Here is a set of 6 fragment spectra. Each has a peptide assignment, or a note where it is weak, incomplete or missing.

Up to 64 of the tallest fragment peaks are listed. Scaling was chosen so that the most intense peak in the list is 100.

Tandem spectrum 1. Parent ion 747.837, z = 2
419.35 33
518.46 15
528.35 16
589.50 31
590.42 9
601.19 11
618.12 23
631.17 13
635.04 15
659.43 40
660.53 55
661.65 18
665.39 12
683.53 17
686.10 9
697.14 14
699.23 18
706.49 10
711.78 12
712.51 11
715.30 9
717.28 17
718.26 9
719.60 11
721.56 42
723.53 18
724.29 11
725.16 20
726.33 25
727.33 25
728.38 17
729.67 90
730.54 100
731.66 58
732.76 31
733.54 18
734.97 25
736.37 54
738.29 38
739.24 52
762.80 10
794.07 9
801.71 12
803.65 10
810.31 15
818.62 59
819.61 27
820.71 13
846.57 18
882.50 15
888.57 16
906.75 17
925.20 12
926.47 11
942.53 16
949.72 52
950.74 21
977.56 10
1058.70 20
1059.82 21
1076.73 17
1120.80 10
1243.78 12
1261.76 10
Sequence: EMNGNMSAAAVNASK (confidence 0.99)
Peak assignments:
419.35 33 y4
518.46 15 y5
528.35 16 b5-H2O
589.50 31 y6
590.42 9 y6 13C
601.19 11 ?
618.12 23 y13++
631.17 13 ?
635.04 15 ?
659.43 40 b6-H2O
660.53 55 y7
661.65 18 y7 13C
665.39 12 ?
683.53 17 y14++
686.10 9 ?
697.14 14 ?
699.23 18 ?
706.49 10 ?
711.78 12 ?
712.51 11 ?
715.30 9 ?
717.28 17 ?
718.26 9 ?
719.60 11 ?
721.56 42 ?
723.53 18 ?
724.29 11 ?
725.16 20 ?
726.33 25 ?
727.33 25 ?
728.38 17 ?
729.67 90 ?
730.54 100 ?
731.66 58 ?
732.76 31 ?
733.54 18 ?
734.97 25 ?
736.37 54 ?
738.29 38 ?
739.24 52 prec-H2O++
762.80 10 ?
794.07 9 ?
801.71 12 ?
803.65 10 ?
810.31 15 ?
818.62 59 y9
819.61 27 y9 13C
820.71 13 ?
846.57 18 ?
882.50 15 ?
888.57 16 b9-H2O
906.75 17 ?
925.20 12 ?
926.47 11 ?
942.53 16 ?
949.72 52 y10
950.74 21 y10 13C
977.56 10 b10
1058.70 20 ?
1059.82 21 ?
1076.73 17 b11
1120.80 10 y12
1243.78 12 ?
1261.76 10 b13

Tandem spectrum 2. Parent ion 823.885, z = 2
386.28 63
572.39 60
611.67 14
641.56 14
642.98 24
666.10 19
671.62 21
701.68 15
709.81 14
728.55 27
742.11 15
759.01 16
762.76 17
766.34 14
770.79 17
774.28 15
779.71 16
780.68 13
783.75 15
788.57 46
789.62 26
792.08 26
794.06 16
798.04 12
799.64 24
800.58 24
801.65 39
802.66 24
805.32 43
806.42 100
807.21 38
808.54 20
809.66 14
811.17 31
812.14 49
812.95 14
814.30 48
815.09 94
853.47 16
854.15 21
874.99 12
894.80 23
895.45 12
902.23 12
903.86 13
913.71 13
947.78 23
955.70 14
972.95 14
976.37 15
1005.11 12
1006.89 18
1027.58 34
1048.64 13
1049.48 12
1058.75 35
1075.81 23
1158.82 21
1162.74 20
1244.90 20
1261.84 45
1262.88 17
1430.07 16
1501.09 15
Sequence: LDIM[Oxidation]MNNAGVGEPGGR (confidence 0.80); alternatively LDIMM[Oxidation]NNAGVGEPGGR (confidence 0.20)
Peak assignments, assuming the first:
386.28 63 y4
572.39 60 y6
611.67 14 ?
641.56 14 ?
642.98 24 ?
666.10 19 ?
671.62 21 y7
701.68 15 ?
709.81 14 ?
728.55 27 y8
742.11 15 ?
759.01 16 ?
762.76 17 ?
766.34 14 ?
770.79 17 ?
774.28 15 ?
779.71 16 ?
780.68 13 ?
783.75 15 ?
788.57 46 ?
789.62 26 ?
792.08 26 ?
794.06 16 ?
798.04 12 ?
799.64 24 y9
800.58 24 ?
801.65 39 ?
802.66 24 ?
805.32 43 ?
806.42 100 ?
807.21 38 ?
808.54 20 ?
809.66 14 ?
811.17 31 ?
812.14 49 ?
812.95 14 ?
814.30 48 ?
815.09 94 prec-H2O++
853.47 16 ?
854.15 21 ?
874.99 12 ?
894.80 23 ?
895.45 12 ?
902.23 12 ?
903.86 13 ?
913.71 13 y10
947.78 23 ?
955.70 14 ?
972.95 14 ?
976.37 15 ?
1005.11 12 ?
1006.89 18 ?
1027.58 34 y11
1048.64 13 ?
1049.48 12 ?
1058.75 35 ?
1075.81 23 b10
1158.82 21 y12
1162.74 20 ?
1244.90 20 ?
1261.84 45 b12
1262.88 17 b12 13C
1430.07 16 ?
1501.09 15 ?

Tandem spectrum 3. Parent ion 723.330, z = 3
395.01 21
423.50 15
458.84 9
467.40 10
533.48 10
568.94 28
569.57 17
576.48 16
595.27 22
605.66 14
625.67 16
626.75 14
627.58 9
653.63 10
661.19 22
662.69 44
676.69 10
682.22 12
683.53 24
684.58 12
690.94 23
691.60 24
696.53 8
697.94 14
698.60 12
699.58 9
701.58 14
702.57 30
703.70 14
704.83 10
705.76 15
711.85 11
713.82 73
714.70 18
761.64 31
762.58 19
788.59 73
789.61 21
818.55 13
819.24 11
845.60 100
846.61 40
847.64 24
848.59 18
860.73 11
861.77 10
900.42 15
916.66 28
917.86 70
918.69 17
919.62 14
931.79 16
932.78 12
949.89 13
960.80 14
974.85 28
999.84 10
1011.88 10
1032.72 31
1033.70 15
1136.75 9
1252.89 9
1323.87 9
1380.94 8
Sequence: GYNPTWEAIGYAGPDPNSMK (confidence 0.99)
Peak assignments:
395.01 21 y7++
423.50 15 y8++
458.84 9 ?
467.40 10 ?
533.48 10 b5
568.94 28 y11++
569.57 17 ?
576.48 16 y5
595.27 22 ?
605.66 14 ?
625.67 16 y12++
626.75 14 ?
627.58 9 ?
653.63 10 b12-H2O++
661.19 22 y13++
662.69 44 b12++
676.69 10 ?
682.22 12 b13-H2O++
683.53 24 ?
684.58 12 ?
690.94 23 b13++
691.60 24 y6
696.53 8 ?
697.94 14 ?
698.60 12 ?
699.58 9 ?
701.58 14 ?
702.57 30 ?
703.70 14 ?
704.83 10 ?
705.76 15 ?
711.85 11 ?
713.82 73 ?
714.70 18 ?
761.64 31 ?
762.58 19 ?
788.59 73 y7
789.61 21 y7 13C
818.55 13 y15++
819.24 11 ?
845.60 100 y8
846.61 40 y8 13C
847.64 24 ?
848.59 18 ?
860.73 11 ?
861.77 10 ?
900.42 15 ?
916.66 28 y9
917.86 70 y17++
918.69 17 ?
919.62 14 ?
931.79 16 ?
932.78 12 ?
949.89 13 ?
960.80 14 ?
974.85 28 y18++
999.84 10 ?
1011.88 10 b19++
1032.72 31 b9
1033.70 15 b9 13C
1136.75 9 y11
1252.89 9 b11
1323.87 9 b12
1380.94 8 b13

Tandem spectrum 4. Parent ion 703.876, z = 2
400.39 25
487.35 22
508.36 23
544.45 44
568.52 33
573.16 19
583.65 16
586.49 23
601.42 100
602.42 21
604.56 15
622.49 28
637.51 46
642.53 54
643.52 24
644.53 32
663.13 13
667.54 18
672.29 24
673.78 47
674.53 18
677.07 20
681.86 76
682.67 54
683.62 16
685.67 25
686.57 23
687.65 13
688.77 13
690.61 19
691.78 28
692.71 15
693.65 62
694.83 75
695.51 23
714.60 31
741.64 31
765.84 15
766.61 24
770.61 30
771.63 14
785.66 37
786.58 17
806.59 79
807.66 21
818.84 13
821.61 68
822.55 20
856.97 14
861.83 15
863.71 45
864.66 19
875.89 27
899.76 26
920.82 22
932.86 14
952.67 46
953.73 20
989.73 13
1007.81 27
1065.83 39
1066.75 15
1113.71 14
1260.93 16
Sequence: VFFDIAIGGSPAGR (confidence 0.90)
Peak assignments:
400.39 25 y4
487.35 22 y5
508.36 23 ?
544.45 44 y6
568.52 33 ?
573.16 19 ?
583.65 16 ?
586.49 23 ?
601.42 100 y7
602.42 21 y7 13C
604.56 15 b5-H2O
622.49 28 b5
637.51 46 ?
642.53 54 ?
643.52 24 ?
644.53 32 ?
663.13 13 ?
667.54 18 ?
672.29 24 ?
673.78 47 ?
674.53 18 ?
677.07 20 ?
681.86 76 ?
682.67 54 ?
683.62 16 ?
685.67 25 ?
686.57 23 ?
687.65 13 ?
688.77 13 ?
690.61 19 ?
691.78 28 ?
692.71 15 ?
693.65 62 b6
694.83 75 prec-H2O++
695.51 23 ?
714.60 31 y8
741.64 31 ?
765.84 15 ?
766.61 24 ?
770.61 30 ?
771.63 14 ?
785.66 37 y9
786.58 17 y9 13C
806.59 79 b7
807.66 21 b7 13C
818.84 13 ?
821.61 68 ?
822.55 20 ?
856.97 14 ?
861.83 15 ?
863.71 45 b8
864.66 19 b8 13C
875.89 27 ?
899.76 26 ?
920.82 22 b9
932.86 14 ?
952.67 46 ?
953.73 20 ?
989.73 13 b10-H2O
1007.81 27 b10
1065.83 39 ?
1066.75 15 ?
1113.71 14 ?
1260.93 16 ?

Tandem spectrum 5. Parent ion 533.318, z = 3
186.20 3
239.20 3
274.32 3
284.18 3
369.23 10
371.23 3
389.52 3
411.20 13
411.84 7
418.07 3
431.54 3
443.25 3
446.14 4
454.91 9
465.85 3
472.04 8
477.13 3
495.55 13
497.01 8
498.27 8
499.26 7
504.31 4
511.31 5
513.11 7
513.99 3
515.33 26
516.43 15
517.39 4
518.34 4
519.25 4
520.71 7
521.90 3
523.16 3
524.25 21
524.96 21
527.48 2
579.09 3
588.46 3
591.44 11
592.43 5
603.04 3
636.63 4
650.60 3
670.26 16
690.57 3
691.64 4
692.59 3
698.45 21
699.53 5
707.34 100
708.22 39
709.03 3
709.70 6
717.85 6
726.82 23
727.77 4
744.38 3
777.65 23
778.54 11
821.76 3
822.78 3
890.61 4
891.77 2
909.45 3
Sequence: ANPLAQILSVAM[Oxidation]LLK (confidence 0.90)
Peak assignments:
186.20 3 b2
239.20 3 ?
274.32 3 ?
284.18 3 ?
369.23 10 ?
371.23 3 ?
389.52 3 y7++
411.20 13 b8++
411.84 7 ?
418.07 3 ?
431.54 3 ?
443.25 3 ?
446.14 4 ?
454.91 9 b9++
465.85 3 ?
472.04 8 ?
477.13 3 ?
495.55 13 b10-H2O++
497.01 8 ?
498.27 8 ?
499.26 7 ?
504.31 4 ?
511.31 5 ?
513.11 7 ?
513.99 3 ?
515.33 26 ?
516.43 15 ?
517.39 4 ?
518.34 4 ?
519.25 4 ?
520.71 7 ?
521.90 3 ?
523.16 3 ?
524.25 21 ?
524.96 21 ?
527.48 2 ?
579.09 3 ?
588.46 3 ?
591.44 11 y5
592.43 5 y5 13C
603.04 3 ?
636.63 4 ?
650.60 3 ?
670.26 16 b13++
690.57 3 ?
691.64 4 ?
692.59 3 ?
698.45 21 ?
699.53 5 ?
707.34 100 y13++
708.22 39 ?
709.03 3 ?
709.70 6 ?
717.85 6 ?
726.82 23 b14++
727.77 4 ?
744.38 3 ?
777.65 23 y7
778.54 11 y7 13C
821.76 3 ?
822.78 3 ?
890.61 4 ?
891.77 2 ?
909.45 3 ?

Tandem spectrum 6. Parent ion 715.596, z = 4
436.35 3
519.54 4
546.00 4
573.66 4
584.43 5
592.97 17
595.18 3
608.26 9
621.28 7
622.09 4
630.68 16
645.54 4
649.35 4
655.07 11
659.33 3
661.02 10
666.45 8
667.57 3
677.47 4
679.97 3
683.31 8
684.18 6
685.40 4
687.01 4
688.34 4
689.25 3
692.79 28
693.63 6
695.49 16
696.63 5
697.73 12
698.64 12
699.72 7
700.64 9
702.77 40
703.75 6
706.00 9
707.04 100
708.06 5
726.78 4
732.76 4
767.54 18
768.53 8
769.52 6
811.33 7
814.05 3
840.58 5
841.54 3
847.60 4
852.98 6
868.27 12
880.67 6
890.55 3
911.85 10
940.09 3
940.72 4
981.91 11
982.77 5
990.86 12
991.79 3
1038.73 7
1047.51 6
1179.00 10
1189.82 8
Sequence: M[Oxidation]QKPILLIHGEDDNNSGTLTM[Oxidation]QSER (confidence 0.99)
Peak assignments:
436.35 3 ?
519.54 4 y4
546.00 4 ?
573.66 4 ?
584.43 5 ?
592.97 17 ?
595.18 3 ?
608.26 9 b16+++
621.28 7 ?
622.09 4 ?
630.68 16 ?
645.54 4 ?
649.35 4 ?
655.07 11 ?
659.33 3 ?
661.02 10 b18+++
666.45 8 y5
667.57 3 y5 13C
677.47 4 y12++
679.97 3 ?
683.31 8 ?
684.18 6 ?
685.40 4 ?
687.01 4 ?
688.34 4 ?
689.25 3 ?
692.79 28 ?
693.63 6 ?
695.49 16 ?
696.63 5 ?
697.73 12 ?
698.64 12 ?
699.72 7 ?
700.64 9 ?
702.77 40 ?
703.75 6 ?
706.00 9 ?
707.04 100 ?
708.06 5 ?
726.78 4 ?
732.76 4 ?
767.54 18 y6
768.53 8 y6 13C
769.52 6 ?
811.33 7 b14++
814.05 3 ?
840.58 5 b7
841.54 3 ?
847.60 4 ?
852.98 6 ?
868.27 12 b15++
880.67 6 y7
890.55 3 ?
911.85 10 b16++
940.09 3 b17++
940.72 4 ?
981.91 11 b18-H2O++ or y8
982.77 5 ?
990.86 12 b18++
991.79 3 ?
1038.73 7 y9
1047.51 6 ?
1179.00 10 ?
1189.82 8 ?

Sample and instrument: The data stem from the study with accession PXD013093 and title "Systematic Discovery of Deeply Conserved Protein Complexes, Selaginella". The origin of the sample is Selaginella moellendorffii. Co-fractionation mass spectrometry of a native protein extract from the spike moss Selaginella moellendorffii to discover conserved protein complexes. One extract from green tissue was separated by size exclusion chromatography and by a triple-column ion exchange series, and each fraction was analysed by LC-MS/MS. The proteins underwent trypsin digestion. Acquisition was done on Orbitrap Fusion Lumos. MS2 resolution: low (0.5 m/z tolerance).